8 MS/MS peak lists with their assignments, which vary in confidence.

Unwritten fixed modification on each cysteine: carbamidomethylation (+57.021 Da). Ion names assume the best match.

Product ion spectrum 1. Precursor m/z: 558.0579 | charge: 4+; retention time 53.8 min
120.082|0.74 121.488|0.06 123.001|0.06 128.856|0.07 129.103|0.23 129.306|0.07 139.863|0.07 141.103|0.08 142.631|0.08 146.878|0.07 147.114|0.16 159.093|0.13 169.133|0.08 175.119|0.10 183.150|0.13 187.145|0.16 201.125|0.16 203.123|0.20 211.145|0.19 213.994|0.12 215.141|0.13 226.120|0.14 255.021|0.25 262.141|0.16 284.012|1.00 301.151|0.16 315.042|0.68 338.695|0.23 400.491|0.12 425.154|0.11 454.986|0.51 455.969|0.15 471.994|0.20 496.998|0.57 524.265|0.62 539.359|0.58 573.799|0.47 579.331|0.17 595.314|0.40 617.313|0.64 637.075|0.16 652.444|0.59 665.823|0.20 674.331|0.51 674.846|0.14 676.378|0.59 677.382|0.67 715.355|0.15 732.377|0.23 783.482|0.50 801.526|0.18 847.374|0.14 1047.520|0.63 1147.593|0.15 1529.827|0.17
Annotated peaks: y1-H2O (129.103) | y1 (147.114) | y2 (262.141) | internal-VNS (301.151) | y9++ (524.265) | b5 (539.359) | y10++ (573.799) | y5 (595.314) | y11++ (617.313) | b6 (652.444) | y12-NH3++ (665.823) | y12++ (674.331) | y13-NH3++ (715.355) | y6 (732.377) | b7 (783.482) | y9 (1047.520)
Best match: TKVPIIMVNSVSDLHGYIDK 95%

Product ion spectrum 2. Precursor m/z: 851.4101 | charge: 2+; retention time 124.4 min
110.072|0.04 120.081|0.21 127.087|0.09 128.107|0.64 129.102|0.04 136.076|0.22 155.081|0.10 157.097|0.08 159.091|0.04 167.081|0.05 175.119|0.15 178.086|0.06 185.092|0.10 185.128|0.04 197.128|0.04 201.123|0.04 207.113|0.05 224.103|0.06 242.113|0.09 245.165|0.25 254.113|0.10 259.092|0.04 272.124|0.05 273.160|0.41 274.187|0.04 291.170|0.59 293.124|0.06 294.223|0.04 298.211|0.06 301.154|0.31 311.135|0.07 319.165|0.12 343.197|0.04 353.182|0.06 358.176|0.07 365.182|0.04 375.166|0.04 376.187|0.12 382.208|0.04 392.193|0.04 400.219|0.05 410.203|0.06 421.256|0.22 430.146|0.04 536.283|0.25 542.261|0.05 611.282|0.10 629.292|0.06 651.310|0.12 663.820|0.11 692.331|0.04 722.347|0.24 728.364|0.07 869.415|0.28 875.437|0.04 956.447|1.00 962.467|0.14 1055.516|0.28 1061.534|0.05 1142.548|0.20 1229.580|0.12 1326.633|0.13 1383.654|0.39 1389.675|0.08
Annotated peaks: imm. F (120.081) | internal-GP-CO (127.087) | a1 (128.107) | imm. Y (136.076) | internal-GP (155.081) | internal-PS-CO (157.097) | internal-PS-H2O (167.081) | y1 (175.119) | internal-PS (185.092) | internal-GPS-H2O (224.103) | internal-GPS (242.113) | internal-PSS-H2O (254.113) | internal-PSS (272.124) | y2 (274.187) | a2 (291.170) | b2-H2O (301.154) | b2 (319.165) | b3-H2O (358.176) | b3 (376.187) | y3 (421.256) | y4 (536.283) | b5-H2O (542.261) | b6-H2O (629.292) | y5 (651.310) | y12++ (663.820) | y13++ (692.331) | y6 (722.347) | b7-H2O (728.364) | y7 (869.415) | y8 (956.447) | b9-H2O (962.467) | y9 (1055.516) | y10 (1142.548) | y11 (1229.580) | y12 (1326.633) | y13 (1383.654)
Best match: (ac)-LYGPSSVSFADDFVR 99%

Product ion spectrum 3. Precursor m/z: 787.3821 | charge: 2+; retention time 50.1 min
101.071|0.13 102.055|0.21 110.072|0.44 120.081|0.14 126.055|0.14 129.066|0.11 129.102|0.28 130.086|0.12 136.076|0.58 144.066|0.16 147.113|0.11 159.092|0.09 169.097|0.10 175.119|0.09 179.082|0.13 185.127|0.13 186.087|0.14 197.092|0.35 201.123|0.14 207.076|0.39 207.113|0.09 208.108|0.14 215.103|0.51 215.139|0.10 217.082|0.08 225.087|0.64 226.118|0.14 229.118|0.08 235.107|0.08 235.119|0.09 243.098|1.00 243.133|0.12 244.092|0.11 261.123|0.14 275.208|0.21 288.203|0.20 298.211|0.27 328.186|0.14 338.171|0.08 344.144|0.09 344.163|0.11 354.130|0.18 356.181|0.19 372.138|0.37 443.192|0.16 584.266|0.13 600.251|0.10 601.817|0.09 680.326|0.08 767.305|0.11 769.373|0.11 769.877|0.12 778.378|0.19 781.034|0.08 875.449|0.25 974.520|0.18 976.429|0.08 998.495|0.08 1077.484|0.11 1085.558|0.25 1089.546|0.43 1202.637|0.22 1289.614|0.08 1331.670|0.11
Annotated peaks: imm. E (102.055) | y1-H2O (129.102) | y1-NH3 (130.086) | a1 (144.066) | y1 (147.113) | internal-LD-CO (201.123) | a2 (215.103) | internal-EL-CO (215.139) | b2-H2O (225.087) | internal-LD (229.118) | b2 (243.098) | internal-EL (243.133) | internal-NE (244.092) | y2 (275.208) | internal-LDV (328.186) | a3 (344.144) | b3-H2O (354.130) | b3 (372.138) | b5 (600.251) | y10++ (601.817) | p-H2O++ (778.378) | y7 (875.449) | y8 (974.520) | y9 (1089.546) | y10 (1202.637) | y11 (1331.670)
Best match: (ac)-EAELDVNEELDKK 99%

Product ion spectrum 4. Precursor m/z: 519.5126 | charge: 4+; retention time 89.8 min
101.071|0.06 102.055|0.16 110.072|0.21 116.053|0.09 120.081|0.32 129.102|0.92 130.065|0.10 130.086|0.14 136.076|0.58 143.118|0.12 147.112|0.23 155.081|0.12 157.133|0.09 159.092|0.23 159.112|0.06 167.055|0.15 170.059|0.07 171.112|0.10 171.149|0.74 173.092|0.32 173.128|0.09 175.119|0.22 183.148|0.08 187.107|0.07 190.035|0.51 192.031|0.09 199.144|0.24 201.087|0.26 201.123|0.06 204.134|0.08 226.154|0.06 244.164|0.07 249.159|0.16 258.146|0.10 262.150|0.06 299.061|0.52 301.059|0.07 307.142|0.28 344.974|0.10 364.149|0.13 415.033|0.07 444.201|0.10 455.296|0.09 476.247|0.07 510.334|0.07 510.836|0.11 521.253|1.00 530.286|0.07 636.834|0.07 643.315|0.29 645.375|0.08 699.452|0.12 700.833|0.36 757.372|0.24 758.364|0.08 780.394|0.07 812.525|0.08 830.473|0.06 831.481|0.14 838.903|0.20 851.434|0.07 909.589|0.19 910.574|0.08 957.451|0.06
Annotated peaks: imm. E (102.055) | imm. H (110.072) | y1-H2O (129.102) | y1-NH3 (130.086) | imm. Y (136.076) | y1 (147.112) | a2 (171.149) | b2 (199.144) | y2 (307.142) | internal-AEY (364.149) | y3 (444.201) | y11++ (643.315) | y12++ (700.833) | y13++ (757.372) | y14++ (838.903)
Best match: VVAEYLN(deam)GAVREESIHCK 90%

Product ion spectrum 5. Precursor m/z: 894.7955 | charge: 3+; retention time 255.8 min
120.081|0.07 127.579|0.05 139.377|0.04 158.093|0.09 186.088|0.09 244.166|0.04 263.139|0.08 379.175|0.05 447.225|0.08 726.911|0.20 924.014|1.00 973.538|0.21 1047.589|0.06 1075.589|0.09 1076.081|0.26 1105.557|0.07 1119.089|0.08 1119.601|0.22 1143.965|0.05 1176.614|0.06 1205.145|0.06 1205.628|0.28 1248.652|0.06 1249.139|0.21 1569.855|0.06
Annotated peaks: imm. F (120.081) | a2 (158.093) | b2 (186.088) | y17++ (924.014) | y18++ (973.538) | y20++ (1075.589) | y20++ 13C (1076.081) | y21++ (1119.089) | y21++ 13C (1119.601) | y22++ (1176.614) | y23++ (1205.145) | y24++ (1248.652)
Best match: NASGDSGFVPNNILDIVRPPESGLGR via the M+1 peak 80% / N(deam)ASGDSGFVPNNILDIVRPPESGLGR 5%
The extra dalton could be deamidation or an isotope peak.

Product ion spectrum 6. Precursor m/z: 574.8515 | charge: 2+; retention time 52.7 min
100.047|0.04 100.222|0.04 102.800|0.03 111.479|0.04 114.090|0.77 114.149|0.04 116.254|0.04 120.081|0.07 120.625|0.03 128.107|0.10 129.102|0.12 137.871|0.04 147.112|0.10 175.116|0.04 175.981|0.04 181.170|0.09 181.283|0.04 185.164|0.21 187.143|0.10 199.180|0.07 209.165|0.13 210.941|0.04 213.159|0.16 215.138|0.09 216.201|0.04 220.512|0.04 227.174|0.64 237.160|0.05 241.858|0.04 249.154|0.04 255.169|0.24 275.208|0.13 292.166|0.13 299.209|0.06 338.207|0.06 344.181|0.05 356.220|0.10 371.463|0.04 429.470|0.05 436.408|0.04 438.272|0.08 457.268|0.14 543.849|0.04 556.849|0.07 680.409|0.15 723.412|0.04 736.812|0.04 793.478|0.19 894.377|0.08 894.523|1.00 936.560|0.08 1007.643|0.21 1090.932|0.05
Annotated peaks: a1 (114.090) | y1-H2O (129.102) | y1 (147.112) | internal-LT-CO (187.143) | internal-LT (215.138) | a2 (227.174) | b2-H2O (237.160) | b2 (255.169) | y2 (275.208) | internal-YK (292.166) | b3-H2O (338.207) | internal-TLE (344.181) | b3 (356.220) | y3 (438.272) | internal-LTLE (457.268) | y5 (680.409) | y6 (793.478) | y7 (894.523)
Best match: (ac)-VLTLELYKK 99%

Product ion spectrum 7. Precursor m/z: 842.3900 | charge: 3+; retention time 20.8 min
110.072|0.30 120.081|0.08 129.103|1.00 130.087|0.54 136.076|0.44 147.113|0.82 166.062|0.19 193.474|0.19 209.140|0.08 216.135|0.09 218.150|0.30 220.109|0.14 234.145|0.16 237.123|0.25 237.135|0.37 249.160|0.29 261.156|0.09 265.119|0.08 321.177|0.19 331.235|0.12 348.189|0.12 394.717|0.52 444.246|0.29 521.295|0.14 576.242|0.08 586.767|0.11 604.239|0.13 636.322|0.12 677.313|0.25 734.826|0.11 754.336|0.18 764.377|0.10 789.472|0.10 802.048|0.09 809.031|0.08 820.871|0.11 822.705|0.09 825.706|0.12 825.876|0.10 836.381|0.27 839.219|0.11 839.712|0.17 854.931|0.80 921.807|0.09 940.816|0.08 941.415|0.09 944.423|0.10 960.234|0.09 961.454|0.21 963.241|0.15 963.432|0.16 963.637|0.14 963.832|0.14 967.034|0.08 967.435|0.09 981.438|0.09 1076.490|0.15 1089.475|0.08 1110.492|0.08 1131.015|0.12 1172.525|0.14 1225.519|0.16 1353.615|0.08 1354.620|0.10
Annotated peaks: imm. H (110.072) | imm. F (120.081) | y1-H2O (129.103) | y1-NH3 (130.087) | imm. Y (136.076) | y1 (147.113) | a2 (237.123) | y2 (261.156) | b2 (265.119) | y3 (348.189) | a5 (576.242) | b10++ (586.767) | b5 (604.239) | y11++ (677.313) | y12++ (734.826) | p-H2O+++ (836.381) | y16++ (961.454) | b18++ (1089.475) | y9 (1110.492) | y19++ (1131.015) | b10 (1172.525) | y10 (1225.519) | y11 (1353.615) | y11 13C (1354.620)
Best match: TYSDHPEKVN(deam)KDDEEFIESNK 90%

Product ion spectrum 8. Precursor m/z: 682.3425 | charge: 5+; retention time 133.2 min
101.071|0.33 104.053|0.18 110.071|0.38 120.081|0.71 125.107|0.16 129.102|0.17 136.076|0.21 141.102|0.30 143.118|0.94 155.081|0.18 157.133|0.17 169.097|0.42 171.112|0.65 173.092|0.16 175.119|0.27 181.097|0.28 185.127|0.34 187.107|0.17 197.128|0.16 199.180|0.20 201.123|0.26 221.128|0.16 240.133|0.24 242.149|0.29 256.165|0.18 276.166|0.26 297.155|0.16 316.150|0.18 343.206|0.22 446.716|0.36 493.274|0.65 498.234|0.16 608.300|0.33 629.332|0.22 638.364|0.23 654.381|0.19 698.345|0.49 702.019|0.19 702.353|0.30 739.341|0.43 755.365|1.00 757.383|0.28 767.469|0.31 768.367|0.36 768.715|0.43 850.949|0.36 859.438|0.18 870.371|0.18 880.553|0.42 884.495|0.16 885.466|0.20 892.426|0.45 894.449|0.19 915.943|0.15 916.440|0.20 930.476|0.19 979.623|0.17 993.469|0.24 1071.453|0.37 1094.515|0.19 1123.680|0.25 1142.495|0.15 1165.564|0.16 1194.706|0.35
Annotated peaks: imm. Q (101.071) | imm. H (110.071) | imm. F (120.081) | a2 (143.118) | b2 (171.112) | y1 (175.119) | internal-AAP (240.133) | b3 (242.149) | internal-GAAP (297.155) | internal-TDV (316.150) | y3 (343.206) | y8++ (446.716) | y6 (698.345) | y20+++ (702.019) | y20+++ 13C (702.353) | y7 (755.365) | y8 (892.426) | y9 (993.469) | y10 (1094.515) | y11 (1165.564)
Best match: GLATDVATFTQGAAPGREDTGLLATTHGPEEAPR 90%

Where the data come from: Origin (species): Homo sapiens. Proteins were digested with trypsin. Frag. method: HCD.